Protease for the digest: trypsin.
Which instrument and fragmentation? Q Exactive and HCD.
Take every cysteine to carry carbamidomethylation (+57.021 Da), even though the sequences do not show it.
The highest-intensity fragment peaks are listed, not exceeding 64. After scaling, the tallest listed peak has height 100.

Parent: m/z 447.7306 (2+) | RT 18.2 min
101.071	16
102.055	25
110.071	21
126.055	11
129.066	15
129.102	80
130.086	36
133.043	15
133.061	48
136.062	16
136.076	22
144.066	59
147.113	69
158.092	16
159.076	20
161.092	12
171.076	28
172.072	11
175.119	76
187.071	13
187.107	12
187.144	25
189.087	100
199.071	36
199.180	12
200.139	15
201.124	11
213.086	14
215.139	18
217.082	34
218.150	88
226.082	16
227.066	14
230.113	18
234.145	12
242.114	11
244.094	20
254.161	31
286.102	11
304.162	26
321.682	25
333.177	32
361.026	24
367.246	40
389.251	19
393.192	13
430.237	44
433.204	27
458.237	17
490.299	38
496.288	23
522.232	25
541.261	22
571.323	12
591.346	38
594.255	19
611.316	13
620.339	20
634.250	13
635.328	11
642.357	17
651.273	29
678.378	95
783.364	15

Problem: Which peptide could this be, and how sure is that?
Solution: DTSTTTIR, probability 0.99

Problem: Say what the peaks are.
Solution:
ion	m/z
a2	189.087
y6	678.378
y1	175.119
y5	591.346
y4	490.299
b2-H2O	199.071
b2	217.082
y3	389.251
y1-NH3	158.092
b3-H2O	286.102

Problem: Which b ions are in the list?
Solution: b2.

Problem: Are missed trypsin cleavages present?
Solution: Missed cleavages: none.

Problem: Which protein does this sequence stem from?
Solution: UPF0489 protein C5orf22 (C5orf22, Q49AR2, Homo sapiens), residues 119 to 126.